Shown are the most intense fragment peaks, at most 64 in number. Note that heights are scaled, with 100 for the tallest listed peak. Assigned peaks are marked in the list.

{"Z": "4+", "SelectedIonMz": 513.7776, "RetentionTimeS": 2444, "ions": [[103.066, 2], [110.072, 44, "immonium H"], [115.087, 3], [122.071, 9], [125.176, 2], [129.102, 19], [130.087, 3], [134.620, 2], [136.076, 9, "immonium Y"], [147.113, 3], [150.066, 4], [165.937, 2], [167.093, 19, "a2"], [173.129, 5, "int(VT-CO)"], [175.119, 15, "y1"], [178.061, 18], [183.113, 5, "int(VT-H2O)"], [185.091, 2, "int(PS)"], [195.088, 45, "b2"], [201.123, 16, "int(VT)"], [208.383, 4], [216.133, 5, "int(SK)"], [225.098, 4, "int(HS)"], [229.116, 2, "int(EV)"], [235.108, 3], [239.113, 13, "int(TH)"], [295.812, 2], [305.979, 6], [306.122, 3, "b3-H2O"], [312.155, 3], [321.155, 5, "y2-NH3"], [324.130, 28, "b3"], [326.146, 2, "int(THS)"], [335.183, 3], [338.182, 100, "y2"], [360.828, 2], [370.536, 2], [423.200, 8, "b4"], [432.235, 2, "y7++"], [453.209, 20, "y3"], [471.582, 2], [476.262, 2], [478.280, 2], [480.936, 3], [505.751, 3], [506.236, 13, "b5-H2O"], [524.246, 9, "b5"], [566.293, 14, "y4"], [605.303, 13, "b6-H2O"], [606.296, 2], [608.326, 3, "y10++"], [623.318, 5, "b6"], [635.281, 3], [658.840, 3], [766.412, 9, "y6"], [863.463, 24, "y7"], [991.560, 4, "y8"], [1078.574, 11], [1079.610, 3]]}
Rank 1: GHEVTVLTHSKPSLIDYR
Reliability: 99%
Modifications: none
Elemental formula: C91H146N26O28
Monoisotopic mass: 2051.0800 Da
Mass error: +0.6 ppm
Share of listed intensity explained: 78%
Bonds covered: 13 of 17
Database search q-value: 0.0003
Protein: UDP-glucuronosyltransferase 2A3 (UGT2A3, Q6UWM9)
Protein positions: 50-67
Order taken from the database: G1-H2, L7-T8, H9-S10, S13-L14

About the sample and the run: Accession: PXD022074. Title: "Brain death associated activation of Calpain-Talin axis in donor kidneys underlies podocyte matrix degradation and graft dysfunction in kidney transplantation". The specimen is from Homo sapiens. Sample conditions: run type: fraction series; material: kidney cortex biopsy, pooled; fraction: gel slice 12. Proteins were proteolysed with trypsin. The instrument in this experiment was Q Exactive HF.